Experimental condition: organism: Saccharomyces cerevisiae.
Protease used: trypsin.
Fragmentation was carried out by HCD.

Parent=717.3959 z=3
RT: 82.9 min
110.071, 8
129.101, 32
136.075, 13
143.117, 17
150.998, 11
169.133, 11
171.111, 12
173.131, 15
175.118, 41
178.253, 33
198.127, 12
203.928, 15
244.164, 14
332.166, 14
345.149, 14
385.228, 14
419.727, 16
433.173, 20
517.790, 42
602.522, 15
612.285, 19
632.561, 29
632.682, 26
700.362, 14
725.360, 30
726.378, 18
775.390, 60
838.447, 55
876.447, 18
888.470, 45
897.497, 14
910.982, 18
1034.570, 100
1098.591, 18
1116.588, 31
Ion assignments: 175.118 = y1 +R; 612.285 = y5; 725.360 = y6 +L; 838.447 = y7 +L; 419.727 = y7²⁺; 1034.570 = y9 +PV; 517.790 = y9²⁺; 726.378 = y13²⁺; 1116.588 = b10; 1098.591 = b10-H2O; 110.071 = imm(H)
Best match: KITGWITQSTPVLLNHGER
Match confidence: 0.90
Other possibilities: none close
Modifications: none
Formula: C96H156N28O28
Explained intensity: 44%
Bonds covered: 6 of 18
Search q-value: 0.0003
Measured neutral mass: 2149.166 Da